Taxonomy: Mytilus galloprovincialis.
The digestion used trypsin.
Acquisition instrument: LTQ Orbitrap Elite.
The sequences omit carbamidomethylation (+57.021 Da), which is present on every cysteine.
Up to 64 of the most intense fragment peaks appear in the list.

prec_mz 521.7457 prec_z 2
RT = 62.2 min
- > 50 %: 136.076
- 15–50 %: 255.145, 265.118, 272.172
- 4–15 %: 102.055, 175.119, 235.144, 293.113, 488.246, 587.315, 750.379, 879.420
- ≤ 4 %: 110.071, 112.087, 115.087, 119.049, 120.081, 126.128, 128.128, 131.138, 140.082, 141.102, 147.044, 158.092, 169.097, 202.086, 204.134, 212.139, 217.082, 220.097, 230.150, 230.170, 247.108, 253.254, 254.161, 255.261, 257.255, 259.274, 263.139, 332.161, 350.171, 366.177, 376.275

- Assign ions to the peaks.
  y1 (175.119), y2 (272.172), y4 (488.246), y5 (587.315), y6 (750.379), y7 (879.420), b2 (293.113), y1-NH3 (158.092), y2-H2O (254.161), y2-NH3 (255.145), a2 (265.118), internal SE (217.082), internal YV-CO (235.144), internal YV (263.139), internal YVS-H2O (332.161), internal YVS (350.171), imm E (102.055), imm R-NH3 (112.087), imm Y (136.076)

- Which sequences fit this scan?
  YEYVSEPR
Est. probability: 99%

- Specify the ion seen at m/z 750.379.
  You are looking at y6 at m/z 750.379, which corresponds to the last 6 residues (YVSEPR), charge 1+.